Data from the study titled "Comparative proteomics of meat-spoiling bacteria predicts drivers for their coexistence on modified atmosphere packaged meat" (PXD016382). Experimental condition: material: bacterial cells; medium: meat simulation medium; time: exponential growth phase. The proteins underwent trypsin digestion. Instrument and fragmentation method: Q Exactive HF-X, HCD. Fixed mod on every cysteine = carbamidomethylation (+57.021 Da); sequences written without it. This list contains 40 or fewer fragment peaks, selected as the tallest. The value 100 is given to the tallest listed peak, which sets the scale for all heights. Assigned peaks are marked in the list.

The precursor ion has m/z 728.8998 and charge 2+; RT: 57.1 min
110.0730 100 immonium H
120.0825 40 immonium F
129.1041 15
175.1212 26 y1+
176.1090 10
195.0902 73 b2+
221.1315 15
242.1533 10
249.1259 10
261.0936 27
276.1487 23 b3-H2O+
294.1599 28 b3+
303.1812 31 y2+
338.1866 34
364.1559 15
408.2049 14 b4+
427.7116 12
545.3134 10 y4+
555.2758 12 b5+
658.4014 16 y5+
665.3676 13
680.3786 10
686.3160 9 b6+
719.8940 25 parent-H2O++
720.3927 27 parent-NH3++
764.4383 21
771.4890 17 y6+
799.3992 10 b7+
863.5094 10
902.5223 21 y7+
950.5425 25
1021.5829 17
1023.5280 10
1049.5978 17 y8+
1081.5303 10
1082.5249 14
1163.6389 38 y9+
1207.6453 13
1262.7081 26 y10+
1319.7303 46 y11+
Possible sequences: {"HGVNFMILLEQR": "confident"}
Formula: C65H105N19O17S | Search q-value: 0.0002 | Measured neutral mass: 1455.785 Da | Stretches of unproven order: L9-E10